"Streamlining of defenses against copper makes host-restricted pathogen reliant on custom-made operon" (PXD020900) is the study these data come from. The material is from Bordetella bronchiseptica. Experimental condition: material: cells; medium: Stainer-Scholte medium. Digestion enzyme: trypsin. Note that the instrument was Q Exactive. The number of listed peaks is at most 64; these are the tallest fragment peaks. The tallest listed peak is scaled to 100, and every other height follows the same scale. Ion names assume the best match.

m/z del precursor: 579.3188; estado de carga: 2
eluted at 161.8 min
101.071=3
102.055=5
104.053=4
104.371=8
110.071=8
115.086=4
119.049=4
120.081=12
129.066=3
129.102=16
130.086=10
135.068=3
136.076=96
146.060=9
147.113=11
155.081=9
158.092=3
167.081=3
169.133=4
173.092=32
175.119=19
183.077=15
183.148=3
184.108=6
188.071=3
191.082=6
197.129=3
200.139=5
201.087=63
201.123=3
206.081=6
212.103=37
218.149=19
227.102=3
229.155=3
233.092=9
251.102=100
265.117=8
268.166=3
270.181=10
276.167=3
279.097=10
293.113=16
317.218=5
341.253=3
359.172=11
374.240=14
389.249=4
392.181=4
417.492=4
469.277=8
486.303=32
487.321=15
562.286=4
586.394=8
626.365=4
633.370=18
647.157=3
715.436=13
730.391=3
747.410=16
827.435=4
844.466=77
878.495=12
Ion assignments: y1 +R = 175.119 | y2 +T = 276.167 | y3 +L = 389.249 | y4 +P = 486.303 | y5 +F = 633.370 | y6 +N = 747.410 | y7 +P = 844.466 | b2 +EA = 201.087 | y1-NH3 = 158.092 | y4-NH3 = 469.277 | y6-NH3 = 730.391 | y7-NH3 = 827.435 | b2-H2O = 183.077 | a1 = 102.055 | a2 = 173.092 | int(PNF) = 359.172 | immonium F = 120.081
Possible sequences:
#1 EAIPNFPLTR [0.99]
PTMs: none; Theoretical neutral mass: 1156.6241 Da; Bonds covered: 8 of 9; Precursor neutral mass: 1156.623 Da; Residues whose order the peaks leave open: E1-A2
Apparently also in the isolation window: DYYEVLGVAK, 2+, precursor 578.80. Ions: y1 = 147.113 | y2 = 218.149 | b2 = 279.097 | y3 = 317.218 | y4 = 374.240 | y5 = 487.321 | y6 = 586.394 | y7 = 715.436 | y8 = 878.495